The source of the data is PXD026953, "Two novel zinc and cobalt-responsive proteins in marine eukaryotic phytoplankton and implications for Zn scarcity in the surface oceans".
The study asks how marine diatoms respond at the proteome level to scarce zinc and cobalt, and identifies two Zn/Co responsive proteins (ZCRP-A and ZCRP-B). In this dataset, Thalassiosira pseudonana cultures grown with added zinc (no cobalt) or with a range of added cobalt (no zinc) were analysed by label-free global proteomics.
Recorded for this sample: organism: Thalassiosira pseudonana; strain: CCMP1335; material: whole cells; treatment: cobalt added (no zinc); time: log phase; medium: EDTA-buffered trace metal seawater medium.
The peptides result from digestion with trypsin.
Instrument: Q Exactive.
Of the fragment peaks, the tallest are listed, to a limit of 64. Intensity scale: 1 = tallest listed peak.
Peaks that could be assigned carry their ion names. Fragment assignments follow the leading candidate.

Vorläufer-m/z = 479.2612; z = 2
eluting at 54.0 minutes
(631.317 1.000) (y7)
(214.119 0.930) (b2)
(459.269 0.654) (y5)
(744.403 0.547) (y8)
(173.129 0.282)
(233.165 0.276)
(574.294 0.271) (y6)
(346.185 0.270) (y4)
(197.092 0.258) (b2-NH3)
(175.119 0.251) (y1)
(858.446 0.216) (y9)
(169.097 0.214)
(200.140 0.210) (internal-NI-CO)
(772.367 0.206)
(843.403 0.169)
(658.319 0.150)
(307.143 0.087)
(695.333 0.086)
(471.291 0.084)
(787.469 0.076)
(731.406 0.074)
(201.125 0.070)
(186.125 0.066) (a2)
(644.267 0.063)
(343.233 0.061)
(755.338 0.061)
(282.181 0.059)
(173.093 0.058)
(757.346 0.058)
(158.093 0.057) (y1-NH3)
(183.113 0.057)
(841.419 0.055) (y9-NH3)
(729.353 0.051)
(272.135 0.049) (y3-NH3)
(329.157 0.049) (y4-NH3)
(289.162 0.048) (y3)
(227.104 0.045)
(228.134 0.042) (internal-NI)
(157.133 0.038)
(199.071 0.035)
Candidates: {"VNIGDLGGGR": "99%"}
Modifications: none
Chemical formula: C39H68N14O14
Error: +4.1 ppm
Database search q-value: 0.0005
Neutral mass: 956.508 Da
Order not fixed by the main ion series: none